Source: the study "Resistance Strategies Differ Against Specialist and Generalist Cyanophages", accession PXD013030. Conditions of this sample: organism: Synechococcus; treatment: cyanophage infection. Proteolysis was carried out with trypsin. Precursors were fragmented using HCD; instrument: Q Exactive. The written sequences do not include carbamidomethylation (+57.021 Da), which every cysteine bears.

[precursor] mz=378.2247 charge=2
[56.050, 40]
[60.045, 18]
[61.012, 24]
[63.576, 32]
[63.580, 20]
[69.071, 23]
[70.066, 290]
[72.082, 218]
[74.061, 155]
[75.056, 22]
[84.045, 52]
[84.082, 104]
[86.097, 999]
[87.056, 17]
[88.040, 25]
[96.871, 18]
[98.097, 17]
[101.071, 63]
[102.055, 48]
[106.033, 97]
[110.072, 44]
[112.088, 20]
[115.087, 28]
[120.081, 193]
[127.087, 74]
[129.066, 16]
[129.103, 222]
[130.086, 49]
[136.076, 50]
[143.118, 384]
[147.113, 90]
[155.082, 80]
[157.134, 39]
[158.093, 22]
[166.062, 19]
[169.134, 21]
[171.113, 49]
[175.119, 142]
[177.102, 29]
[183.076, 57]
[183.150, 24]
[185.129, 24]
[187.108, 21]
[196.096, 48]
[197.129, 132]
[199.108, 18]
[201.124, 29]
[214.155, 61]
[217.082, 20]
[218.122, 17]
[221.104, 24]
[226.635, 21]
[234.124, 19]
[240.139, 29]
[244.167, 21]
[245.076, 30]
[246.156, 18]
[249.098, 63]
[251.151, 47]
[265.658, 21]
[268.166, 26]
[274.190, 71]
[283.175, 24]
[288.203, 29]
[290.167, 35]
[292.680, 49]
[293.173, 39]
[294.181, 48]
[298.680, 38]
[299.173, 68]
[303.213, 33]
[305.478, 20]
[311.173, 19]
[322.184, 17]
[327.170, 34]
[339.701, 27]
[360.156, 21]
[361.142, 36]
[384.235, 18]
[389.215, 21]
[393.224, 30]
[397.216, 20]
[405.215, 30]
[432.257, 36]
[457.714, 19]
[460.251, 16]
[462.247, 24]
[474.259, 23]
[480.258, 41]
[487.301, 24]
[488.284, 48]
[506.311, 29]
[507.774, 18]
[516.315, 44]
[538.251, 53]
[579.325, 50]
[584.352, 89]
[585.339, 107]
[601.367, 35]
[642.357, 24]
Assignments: y1 +R = 175.119 | y2 +V = 274.190 | y3 +D = 389.215 | y4 +V = 488.284 | y5 +L = 601.367 | b2 +GP = 155.082 | b3 +L = 268.166 | y1-NH3 = 158.093 | a2 = 127.087 | P immonium = 70.066 | V immonium = 72.082 | L/I immonium = 86.097 | D immonium = 88.040 | R-NH3 immonium = 112.088
Match: GPLVDVR 95%
Calculated monoisotopic mass: 754.4337 Da
Share of listed intensity explained: 34%
Backbone bonds with an ion: 5 of 6
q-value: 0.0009
Measured neutral mass: 754.435 Da
Order not fixed by the main ion series: G1-P2